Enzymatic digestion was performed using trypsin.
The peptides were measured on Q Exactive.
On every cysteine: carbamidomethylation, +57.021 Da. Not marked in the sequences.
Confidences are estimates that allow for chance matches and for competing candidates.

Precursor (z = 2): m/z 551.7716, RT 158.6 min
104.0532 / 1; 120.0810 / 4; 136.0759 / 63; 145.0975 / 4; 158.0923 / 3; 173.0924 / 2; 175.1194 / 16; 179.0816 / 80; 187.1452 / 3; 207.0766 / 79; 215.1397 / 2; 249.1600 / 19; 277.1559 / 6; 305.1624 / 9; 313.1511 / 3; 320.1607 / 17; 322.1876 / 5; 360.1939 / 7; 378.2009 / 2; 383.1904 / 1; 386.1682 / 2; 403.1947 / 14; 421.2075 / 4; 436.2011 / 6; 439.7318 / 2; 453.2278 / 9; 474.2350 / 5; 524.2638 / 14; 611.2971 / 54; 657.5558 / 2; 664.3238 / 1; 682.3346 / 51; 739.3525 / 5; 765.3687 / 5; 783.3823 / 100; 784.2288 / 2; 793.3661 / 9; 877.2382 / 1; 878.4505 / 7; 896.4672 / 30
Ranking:
- [Carbamyl]-YLTASAMFR 90%
Theoretical neutral mass: 1101.5277 Da | Matched intensity: 91% | Cleavages seen: 8 of 8 | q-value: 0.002 | Precursor neutral mass: 1101.529 Da | Stretches of unproven order: none
Fragment matches:
y7 783.38
a1 179.08
b1 207.08
Imm-Y 136.08
y5 611.30
y6 682.33
y8 896.47
b2 320.16
y1 175.12
b3-H2O 403.19
y4 524.26
y3 453.23
y2-NH3 305.16
y8-H2O 878.45
y3-NH3 436.20
y7-H2O 765.37
y2 322.19
b4-H2O 474.24
b3 421.21
Imm-F 120.08
internal-TA-CO 145.10
y1-NH3 158.09
internal-LT-CO 187.15
y8-H2O++ 439.73
internal-TA 173.09
internal-LT 215.14
Imm-M 104.05
y7-H2O++ 383.19
y6-H2O 664.32